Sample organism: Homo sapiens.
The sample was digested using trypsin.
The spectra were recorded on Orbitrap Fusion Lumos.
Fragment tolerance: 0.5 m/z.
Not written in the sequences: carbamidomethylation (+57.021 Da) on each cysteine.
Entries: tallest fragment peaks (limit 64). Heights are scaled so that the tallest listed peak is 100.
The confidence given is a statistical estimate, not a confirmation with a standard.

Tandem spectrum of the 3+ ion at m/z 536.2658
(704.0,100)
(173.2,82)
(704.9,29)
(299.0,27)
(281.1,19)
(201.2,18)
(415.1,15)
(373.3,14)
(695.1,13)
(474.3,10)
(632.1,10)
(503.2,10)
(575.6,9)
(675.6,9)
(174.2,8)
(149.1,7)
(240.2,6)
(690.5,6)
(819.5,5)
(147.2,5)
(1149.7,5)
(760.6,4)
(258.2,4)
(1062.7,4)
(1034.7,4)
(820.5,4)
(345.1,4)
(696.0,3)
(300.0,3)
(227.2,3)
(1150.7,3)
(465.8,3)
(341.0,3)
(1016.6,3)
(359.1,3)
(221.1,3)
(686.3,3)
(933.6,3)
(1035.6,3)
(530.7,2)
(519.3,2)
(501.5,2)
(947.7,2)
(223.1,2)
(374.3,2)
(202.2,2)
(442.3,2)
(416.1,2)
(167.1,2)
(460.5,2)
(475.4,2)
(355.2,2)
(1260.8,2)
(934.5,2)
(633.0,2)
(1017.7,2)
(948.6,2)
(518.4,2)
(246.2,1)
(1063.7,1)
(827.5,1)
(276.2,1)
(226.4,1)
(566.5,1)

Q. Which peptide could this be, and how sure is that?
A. SLGSLSDKESETPEK
Reliability: secure

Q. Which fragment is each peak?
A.
mz,ion
147.2,y(1)
373.3,y(3)
474.3,y(4)
690.5,y(6)
819.5,y(7)
947.7,y(8)
1062.7,y(9)
1149.7,y(10)
575.6,y(10) 2+
632.1,y(11) 2+
675.6,y(12) 2+
704.0,y(13) 2+
760.6,y(14) 2+
201.2,b(2)
503.2,b(10) 2+
695.1,y(13)-H2O 2+
240.2,b(3)-H2O
173.2,a(2)
374.3,y(3) isotope
475.4,y(4) isotope
948.6,y(8) isotope
1063.7,y(9) isotope
1150.7,y(10) isotope

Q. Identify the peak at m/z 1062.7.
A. Ion y(9) is the peak at m/z 1062.7: the last 9 residues (DKESETPEK), charge 1+.